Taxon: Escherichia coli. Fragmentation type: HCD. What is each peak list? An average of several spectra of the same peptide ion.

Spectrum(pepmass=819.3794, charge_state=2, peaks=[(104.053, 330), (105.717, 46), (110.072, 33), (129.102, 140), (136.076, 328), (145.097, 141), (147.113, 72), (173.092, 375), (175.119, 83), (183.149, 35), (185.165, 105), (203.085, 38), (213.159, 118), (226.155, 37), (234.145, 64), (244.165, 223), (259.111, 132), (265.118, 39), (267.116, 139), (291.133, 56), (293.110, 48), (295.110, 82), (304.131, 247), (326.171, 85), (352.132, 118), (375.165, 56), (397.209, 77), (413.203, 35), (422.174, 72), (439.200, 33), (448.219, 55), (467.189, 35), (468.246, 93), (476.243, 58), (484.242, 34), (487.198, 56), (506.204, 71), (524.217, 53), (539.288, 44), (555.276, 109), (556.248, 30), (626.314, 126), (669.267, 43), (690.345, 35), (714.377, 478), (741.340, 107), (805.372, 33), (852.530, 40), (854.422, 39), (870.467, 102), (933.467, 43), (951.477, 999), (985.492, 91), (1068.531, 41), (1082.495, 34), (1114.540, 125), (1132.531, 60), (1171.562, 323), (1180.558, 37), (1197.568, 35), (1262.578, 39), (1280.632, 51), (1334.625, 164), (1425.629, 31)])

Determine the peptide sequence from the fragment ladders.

The uncharged mass of the precursor at m/z 819.3794 (2+) is 1636.744 Da.

y series (read from the C-terminus; start 19.018, water plus a proton):
y1 147.113: +128.095 = K
y2 234.145: +87.032 = S
y3 397.209: +163.064 = Y
y4 468.246: +71.037 = A
y6 626.314: +158.068 = a gap that may be A + S, or G + T (this step gives no order)
y7 741.340: +115.026 = D
y8 854.422: +113.082 = L/I
y9 951.477: +97.055 = P
y10 1114.540: +163.063 = Y
y11 1171.562: +57.022 = G
y12 1334.625: +163.063 = Y
Remainder from the last y ion to MH+: 303.13 = a gap that may be M(+15.99) + R (this step gives no order)

With a proton (1.007) as the starting point, the b ladder from the N-terminus reads:
b2 173.092: +172.085 = a gap that may be A + T (this step gives no order)
b3 304.131: +131.039 = M
b5 524.217: +220.086 = a gap that may be G + Y (this step gives no order)

These singly charged ions give only part of the sequence: {172.085}MYGYPLD{158.068}AYSK. Leu and Ile weigh the same, so both are written L.

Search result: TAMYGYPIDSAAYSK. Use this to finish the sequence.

- TA: calculated 172.085, observed 172.085
- SA: calculated 158.069, observed 158.068
Whole peptide: calculated 1636.744 Da, measured 1636.744.

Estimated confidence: confident, 99%
Fragment annotation: 104.053 is immonium M, 129.102 is y1-H2O, 136.076 is immonium Y, 145.097 is a2, 147.113 is y1, 173.092 is b2, 203.085 is AM internal, 234.145 is y2, 267.116 is MY-CO internal, 295.110 is MY internal, 304.131 is b3, 326.171 is PID internal, 352.132 is MYG internal, 397.209 is y3, 413.203 is PIDS internal, 468.246 is y4, 476.243 is y9 2+, 484.242 is PIDSA internal, 506.204 is b5-H2O, 524.217 is b5, 555.276 is PIDSAA internal, 626.314 is y6, 669.267 is b6-H2O, 741.340 is y7, 854.422 is y8, 933.467 is y9-H2O, 951.477 is y9, 1114.540 is y10, 1171.562 is y11, 1334.625 is y12